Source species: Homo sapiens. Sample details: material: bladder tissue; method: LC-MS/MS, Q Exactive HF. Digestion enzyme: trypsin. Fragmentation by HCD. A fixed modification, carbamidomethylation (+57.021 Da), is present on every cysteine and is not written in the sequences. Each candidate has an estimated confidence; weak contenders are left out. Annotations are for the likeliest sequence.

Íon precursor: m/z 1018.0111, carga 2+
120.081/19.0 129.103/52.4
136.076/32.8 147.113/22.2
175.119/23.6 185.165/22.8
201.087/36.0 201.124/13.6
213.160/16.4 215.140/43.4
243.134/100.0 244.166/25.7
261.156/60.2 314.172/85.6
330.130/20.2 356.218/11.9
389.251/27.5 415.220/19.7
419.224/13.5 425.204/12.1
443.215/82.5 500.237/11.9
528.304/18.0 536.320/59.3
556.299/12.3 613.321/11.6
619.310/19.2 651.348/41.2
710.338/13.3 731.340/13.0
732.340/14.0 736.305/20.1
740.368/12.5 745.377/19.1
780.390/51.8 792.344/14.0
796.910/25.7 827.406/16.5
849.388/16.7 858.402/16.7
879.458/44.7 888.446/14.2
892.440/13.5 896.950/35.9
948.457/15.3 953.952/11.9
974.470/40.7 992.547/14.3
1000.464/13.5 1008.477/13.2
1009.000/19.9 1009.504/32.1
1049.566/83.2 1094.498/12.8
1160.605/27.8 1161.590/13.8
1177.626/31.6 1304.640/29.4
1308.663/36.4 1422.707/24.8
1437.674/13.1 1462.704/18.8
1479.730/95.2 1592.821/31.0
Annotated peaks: b2 at 243.134 | y13 at 1479.730 | b3 at 314.172 | y9 at 1049.566 | b4 at 443.215 | y2 at 261.156 | y4 at 536.320 | y1-H2O at 129.103 | y6 at 780.390 | y7 at 879.458 | a2 at 215.140 | y5 at 651.348 | y11 at 1308.663 | internal EA at 201.087 | y16++ at 896.950 | precursor-NH3++ at 1009.504 | y10 at 1177.626 | y14 at 1592.821 | y10-NH3 at 1160.605 | y3 at 389.251 | y14++ at 796.910 | y12 at 1422.707 | internal LV-CO at 185.165 | y1 at 147.113 | internal EAE at 330.130 | precursor-H2O++ at 1009.000 | a4 at 415.220 | immonium F at 120.081 | y13-NH3 at 1462.704 | a5 at 528.304 | b8 at 858.402 | internal LV at 213.160 | y8 at 992.547 | b7-NH3 at 710.338 | y13++ at 740.368 | b5 at 556.299 | b4-H2O at 425.204 | b6 at 613.321
Top hit: LEAELGNMQGLVEDFKNK (confidence 0.99)
PTMs: none; Bonds covered: 16 of 17; Protein's organism: Homo sapiens; Neutral mass: 2034.008 Da